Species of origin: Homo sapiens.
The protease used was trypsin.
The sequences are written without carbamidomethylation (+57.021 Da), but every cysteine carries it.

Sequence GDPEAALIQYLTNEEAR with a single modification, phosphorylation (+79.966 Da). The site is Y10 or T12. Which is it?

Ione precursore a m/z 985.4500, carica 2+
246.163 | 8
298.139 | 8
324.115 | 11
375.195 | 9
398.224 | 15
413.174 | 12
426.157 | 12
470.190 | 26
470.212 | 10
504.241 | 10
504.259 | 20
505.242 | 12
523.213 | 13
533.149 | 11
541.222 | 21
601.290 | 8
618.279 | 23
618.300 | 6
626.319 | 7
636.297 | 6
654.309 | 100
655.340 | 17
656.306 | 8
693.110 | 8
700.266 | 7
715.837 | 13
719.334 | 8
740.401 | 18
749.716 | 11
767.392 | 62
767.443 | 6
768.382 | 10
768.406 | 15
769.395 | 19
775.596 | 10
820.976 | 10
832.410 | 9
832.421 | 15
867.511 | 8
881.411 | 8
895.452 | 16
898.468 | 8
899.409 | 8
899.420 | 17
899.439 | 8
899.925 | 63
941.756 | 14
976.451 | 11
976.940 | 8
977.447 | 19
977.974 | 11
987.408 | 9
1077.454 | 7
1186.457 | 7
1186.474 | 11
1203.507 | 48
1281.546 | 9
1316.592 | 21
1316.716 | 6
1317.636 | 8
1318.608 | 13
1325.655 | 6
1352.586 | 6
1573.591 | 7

When tested against y6 at 719.334 and y7 at 832.421, the placement at Y10 holds and the placement at T12 does not. Result: site Y10, GDPEAALIQY(ph)LTNEEAR.

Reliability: 0.99
Peak annotations:
* 375.195 = y3
* 504.241 = y4
* 618.279 = y5
* 719.334 = y6
* 832.421 = y7
* 1203.507 = y9
* 1316.592 = y10
* 899.420 = y15²⁺
* 470.190 = b5
* 541.222 = b6
* 654.309 = b7
* 767.392 = b8
* 895.452 = b9
* 1186.474 = y9-NH3
* 523.213 = b6-H2O
* 636.297 = b7-H2O
* 976.451 = prec-H2O²⁺
* 976.940 = prec-NH3²⁺
* 298.139 = int PEA